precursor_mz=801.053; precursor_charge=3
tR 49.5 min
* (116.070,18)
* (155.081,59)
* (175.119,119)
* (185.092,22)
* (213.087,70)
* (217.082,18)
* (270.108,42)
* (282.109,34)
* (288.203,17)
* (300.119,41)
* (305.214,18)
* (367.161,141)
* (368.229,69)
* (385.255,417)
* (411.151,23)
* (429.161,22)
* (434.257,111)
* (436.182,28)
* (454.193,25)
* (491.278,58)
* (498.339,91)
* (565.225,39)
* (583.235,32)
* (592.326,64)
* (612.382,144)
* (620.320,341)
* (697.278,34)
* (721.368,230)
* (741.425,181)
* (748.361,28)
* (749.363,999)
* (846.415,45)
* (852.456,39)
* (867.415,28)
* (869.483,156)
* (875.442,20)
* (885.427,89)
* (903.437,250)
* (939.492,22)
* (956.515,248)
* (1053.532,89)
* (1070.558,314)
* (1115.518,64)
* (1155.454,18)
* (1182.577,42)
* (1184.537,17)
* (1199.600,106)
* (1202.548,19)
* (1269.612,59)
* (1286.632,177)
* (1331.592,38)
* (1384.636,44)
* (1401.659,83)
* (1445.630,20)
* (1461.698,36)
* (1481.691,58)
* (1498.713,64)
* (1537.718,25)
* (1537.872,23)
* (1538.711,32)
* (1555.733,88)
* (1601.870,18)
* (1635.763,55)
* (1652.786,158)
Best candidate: (tmtpro)-EGEEPGPDSENSQENLPLR 99%
Elemental formula: C93[13C]7H158N26[15N]2O40 | Theoretical neutral mass: 2400.1366 Da | Share of listed intensity explained: 95% | Cleavages seen: 18 of 18 | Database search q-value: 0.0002 | From protein: MAP kinase-activating death domain protein (Madd, O08873) | Organism: Rattus norvegicus | Precursor neutral mass: 2400.137 Da | Stretches of unproven order: none
Explained peaks: 155.08: internal-PG | 175.12: y1 | 185.09: internal-PD-CO | 213.09: internal-PD | 217.08: internal-SE | 270.11: internal-GPD | 282.11: internal-PDS-H2O | 288.20: y2 | 300.12: internal-PDS | 305.21: intact tag | 367.16: internal-PGPD | 368.23: y3-NH3 | 385.26: y3 | 429.16: internal-PDSE | 434.26: b1 | 454.19: internal-PGPDS | 491.28: b2 | 498.34: y4 | 583.24: internal-PGPDSE | 592.33: a3 | 612.38: y5 | 620.32: b3 | 721.37: a4 | 741.43: y6 | 749.36: b4 | 846.42: b5 | 852.46: y7-NH3 | 869.48: y7 | 875.44: a6 | 885.43: b6-H2O | 903.44: b6 | 939.49: y8-NH3 | 956.52: y8 | 1053.53: y9-NH3 | 1070.56: y9 | 1115.52: b8 | 1182.58: y10-NH3 | 1184.54: b9-H2O | 1199.60: y10 | 1202.55: b9 | 1269.61: y11-NH3 | 1286.63: y11 | 1331.59: b10 | 1384.64: y12-NH3 | 1401.66: y12 | 1445.63: b11 | 1481.69: y13-NH3 | 1498.71: y13 | 1537.72: y14-H2O | 1538.71: y14-NH3 | 1555.73: y14 | 1635.76: y15-NH3 | 1652.79: y15

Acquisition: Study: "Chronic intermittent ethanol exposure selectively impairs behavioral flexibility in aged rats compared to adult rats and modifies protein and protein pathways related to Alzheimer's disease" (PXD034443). Source species: Rattus norvegicus. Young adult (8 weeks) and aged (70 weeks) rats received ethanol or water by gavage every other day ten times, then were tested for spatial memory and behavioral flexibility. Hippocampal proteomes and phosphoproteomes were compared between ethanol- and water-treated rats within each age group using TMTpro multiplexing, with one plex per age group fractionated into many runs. Digestion enzyme: trypsin. The data come from Q Exactive HF.